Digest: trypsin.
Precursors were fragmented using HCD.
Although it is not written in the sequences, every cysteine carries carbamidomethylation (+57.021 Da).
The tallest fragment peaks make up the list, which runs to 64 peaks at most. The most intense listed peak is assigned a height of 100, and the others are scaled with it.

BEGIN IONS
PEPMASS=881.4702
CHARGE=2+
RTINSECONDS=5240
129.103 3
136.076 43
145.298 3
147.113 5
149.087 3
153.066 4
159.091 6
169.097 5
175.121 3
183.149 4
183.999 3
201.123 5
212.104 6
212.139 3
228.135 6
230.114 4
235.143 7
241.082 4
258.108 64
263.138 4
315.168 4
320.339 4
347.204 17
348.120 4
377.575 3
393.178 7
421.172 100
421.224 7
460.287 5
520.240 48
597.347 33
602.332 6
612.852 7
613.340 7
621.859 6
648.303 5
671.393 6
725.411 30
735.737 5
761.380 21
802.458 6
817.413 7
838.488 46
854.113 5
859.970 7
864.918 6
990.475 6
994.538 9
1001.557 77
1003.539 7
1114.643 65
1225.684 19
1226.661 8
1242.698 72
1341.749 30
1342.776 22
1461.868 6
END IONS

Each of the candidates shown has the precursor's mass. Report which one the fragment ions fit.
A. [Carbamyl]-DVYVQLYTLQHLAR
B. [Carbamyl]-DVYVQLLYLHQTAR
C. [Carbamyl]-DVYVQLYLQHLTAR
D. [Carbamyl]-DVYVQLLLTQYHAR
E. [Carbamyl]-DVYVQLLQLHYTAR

C ([Carbamyl]-DVYVQLYLQHLTAR).

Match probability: 0.99
Peak assignments: 175.121 y1, 347.204 y3, 460.287 y4, 597.347 y5, 725.411 y6, 838.488 y7, 1001.557 y8, 1114.643 y9, 1242.698 y10, 621.859 y10++, 1341.749 y11, 671.393 y11++, 802.458 y13++, 258.108 b2, 421.172 b3, 520.240 b4, 648.303 b5, 761.380 b6, 1225.684 y10-NH3, 612.852 y10-H2O++, 613.340 y10-NH3++, 230.114 a2, 393.178 a3, 228.135 internal-VQ, 235.143 internal-VY-CO, 263.138 internal-VY, 136.076 Imm-Y